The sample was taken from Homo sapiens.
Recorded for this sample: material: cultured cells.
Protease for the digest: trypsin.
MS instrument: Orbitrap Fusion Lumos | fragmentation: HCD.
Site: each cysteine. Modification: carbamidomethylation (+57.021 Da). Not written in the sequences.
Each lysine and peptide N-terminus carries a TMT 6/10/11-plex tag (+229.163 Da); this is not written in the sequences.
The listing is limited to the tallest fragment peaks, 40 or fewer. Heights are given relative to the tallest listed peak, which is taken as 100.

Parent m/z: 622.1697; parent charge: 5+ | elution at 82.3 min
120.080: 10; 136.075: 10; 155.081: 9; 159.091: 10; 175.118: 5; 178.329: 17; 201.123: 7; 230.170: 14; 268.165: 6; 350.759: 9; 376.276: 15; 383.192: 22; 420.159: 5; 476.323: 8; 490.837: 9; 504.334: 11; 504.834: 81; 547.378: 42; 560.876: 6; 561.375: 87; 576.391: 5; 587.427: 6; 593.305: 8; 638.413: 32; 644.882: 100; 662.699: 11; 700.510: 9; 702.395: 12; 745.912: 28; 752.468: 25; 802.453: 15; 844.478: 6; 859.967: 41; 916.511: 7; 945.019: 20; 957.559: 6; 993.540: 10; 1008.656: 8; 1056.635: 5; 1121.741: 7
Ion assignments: y(1) +R (175.118), y(5) (593.305), y(9)^2 (644.882), y(10)^2 +D (702.395), y(11)^2 +S (745.912), y(12)^2 +L (802.453), y(13)^2 +D (859.967), y(14)^2 +I (916.511), y(15)^2 +G (945.019), y(16)^2 +P (993.540), y(16)^3 (662.699), b(1) +K (587.427), b(2) +L (700.510), b(2)^2 (350.759), b(5)^2 +PPG (476.323), b(6) +G (1008.656), b(6)^2 (504.834), b(7) +I (1121.741), b(7)^2 (561.375), b(9)^2 +PG (638.413), b(11)^2 +ID (752.468), int. PG (155.081), int. LS (201.123), int. GIP (268.165), int. PGID (383.192), F immonium (120.080), tag ion (230.170)
Candidate sequences:
- KLPPGGIPGIDLSDPKQLAEFAR [99%]
Monoisotopic mass: 3105.8159 Da | Mass error: -1.2 ppm | Bond coverage: 14 of 22 | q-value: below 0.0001 | Neutral mass: 3105.812 Da | Residues the ladder does not order: P3-G5, P15-L18, A19-A22